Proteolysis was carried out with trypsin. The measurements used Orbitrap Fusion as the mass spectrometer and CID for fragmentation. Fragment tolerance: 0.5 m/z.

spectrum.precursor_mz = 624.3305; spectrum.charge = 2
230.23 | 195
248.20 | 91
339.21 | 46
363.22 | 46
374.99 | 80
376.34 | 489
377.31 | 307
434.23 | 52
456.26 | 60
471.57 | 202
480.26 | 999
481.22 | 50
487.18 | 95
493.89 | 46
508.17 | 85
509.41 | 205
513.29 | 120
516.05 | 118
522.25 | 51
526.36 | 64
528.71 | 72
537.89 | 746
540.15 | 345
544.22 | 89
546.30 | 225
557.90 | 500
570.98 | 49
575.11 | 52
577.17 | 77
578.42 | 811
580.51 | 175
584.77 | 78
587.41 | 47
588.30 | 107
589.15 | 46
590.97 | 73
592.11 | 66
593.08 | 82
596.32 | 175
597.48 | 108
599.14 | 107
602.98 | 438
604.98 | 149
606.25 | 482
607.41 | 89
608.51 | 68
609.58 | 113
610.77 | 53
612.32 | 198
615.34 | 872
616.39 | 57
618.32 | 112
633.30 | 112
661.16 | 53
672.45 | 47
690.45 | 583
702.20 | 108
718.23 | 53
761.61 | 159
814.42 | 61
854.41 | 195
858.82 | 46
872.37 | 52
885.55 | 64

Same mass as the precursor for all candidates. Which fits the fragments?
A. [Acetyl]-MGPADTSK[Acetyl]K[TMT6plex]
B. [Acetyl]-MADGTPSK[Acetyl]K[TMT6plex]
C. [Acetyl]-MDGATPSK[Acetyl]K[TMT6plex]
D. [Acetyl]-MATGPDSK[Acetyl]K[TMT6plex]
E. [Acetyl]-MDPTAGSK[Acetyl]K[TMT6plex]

Answer E: [Acetyl]-MDPTAGSK[Acetyl]K[TMT6plex]. b and y ions matched to peaks: 8 for A, 7 for B, 8 for C, 8 for D and 12 for E.

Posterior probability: 99%
Fragment assignments:
y1: 376.34
y2: 546.30
y3: 633.30
y4: 690.45
y5: 761.61
y7 2+: 480.26
y8 2+: 537.89
b4: 487.18
b7: 702.20
b8: 872.37
y4-H2O: 672.45
b5-H2O: 540.15
b8-H2O: 854.41